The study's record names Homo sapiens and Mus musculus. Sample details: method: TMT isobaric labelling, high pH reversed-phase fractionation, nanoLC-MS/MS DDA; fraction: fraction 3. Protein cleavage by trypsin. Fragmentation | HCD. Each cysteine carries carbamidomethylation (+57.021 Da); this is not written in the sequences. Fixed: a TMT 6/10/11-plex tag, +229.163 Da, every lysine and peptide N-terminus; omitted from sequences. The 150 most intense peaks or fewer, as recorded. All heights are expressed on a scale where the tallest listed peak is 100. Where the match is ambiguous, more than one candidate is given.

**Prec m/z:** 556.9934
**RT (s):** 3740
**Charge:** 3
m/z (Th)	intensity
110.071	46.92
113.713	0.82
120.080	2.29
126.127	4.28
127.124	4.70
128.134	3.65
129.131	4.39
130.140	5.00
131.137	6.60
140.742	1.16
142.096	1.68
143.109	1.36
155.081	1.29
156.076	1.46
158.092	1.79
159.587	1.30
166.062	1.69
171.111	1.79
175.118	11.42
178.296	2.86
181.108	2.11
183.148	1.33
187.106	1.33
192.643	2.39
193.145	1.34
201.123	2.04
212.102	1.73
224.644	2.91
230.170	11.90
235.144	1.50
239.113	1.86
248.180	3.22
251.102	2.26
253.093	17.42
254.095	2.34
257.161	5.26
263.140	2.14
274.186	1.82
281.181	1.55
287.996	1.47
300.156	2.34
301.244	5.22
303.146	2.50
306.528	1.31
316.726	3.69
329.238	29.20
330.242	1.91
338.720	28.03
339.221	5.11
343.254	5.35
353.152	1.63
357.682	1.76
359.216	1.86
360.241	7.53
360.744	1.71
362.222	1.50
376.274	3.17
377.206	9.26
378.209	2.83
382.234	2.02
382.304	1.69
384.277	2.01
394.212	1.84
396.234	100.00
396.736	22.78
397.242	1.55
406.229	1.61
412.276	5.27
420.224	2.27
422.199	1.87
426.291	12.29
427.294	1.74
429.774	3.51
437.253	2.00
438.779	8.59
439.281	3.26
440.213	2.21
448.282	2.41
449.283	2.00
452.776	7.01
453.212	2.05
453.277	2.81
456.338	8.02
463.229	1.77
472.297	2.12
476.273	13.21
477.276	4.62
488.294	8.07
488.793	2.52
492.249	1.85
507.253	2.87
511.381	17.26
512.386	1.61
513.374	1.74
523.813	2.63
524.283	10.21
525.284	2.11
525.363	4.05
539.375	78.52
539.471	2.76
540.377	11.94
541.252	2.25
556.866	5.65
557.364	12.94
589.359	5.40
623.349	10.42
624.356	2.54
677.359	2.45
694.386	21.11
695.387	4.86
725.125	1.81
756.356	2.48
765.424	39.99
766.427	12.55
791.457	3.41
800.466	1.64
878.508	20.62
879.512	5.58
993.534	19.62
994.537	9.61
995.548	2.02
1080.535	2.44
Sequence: VPIHDIAAVSYVR
Match confidence: 99%
Modified residues: only the fixed ones
Formula: C74[13C]4H126N19[15N]O20
Calculated monoisotopic mass: 1667.9562 Da
Mass error: +1.3 ppm
Explained intensity: 77%
Bond coverage: 12 of 12
Precursor neutral mass: 1667.958 Da
Residues the ladder does not order: none
Assignments: 110.07 immonium H | 126.13 reporter | 127.12 reporter | 128.13 reporter | 129.13 reporter | 130.14 reporter | 131.14 reporter | 158.09 y1-NH3 | 171.11 int AV | 175.12 y1 | 187.11 int VS | 230.17 tag ion | 235.14 int YV-CO | 251.10 int SY | 253.09 int HD | 254.10 int HD+i | 257.16 y2-NH3 | 263.14 int YV | 274.19 y2 | 300.16 int DIA | 301.24 a1 | 329.24 b1 | 330.24 b1+i | 338.72 b4^2 | 339.22 b4^2+i | 396.23 b5^2 | 396.74 b5^2+i | 420.22 y3-NH3 | 426.29 b2 | 427.29 b2+i | 437.25 y3 | 452.78 b6^2 | 453.28 b6^2+i | 463.23 int PIHD | 488.29 b7^2 | 488.79 b7^2+i | 507.25 y4-NH3 | 511.38 a3 | 512.39 a3+i | 523.81 b8^2 | 524.28 y4 | 525.28 y4+i | 539.38 b3 | 540.38 b3+i | 623.35 y5 | 624.36 y5+i | 677.36 y6-NH3 | 694.39 y6 | 695.39 y6+i | 765.42 y7 | 766.43 y7+i | 791.46 b5 | 878.51 y8 | 879.51 y8+i | 993.53 y9 | 994.54 y9+i | 995.55 y9+2i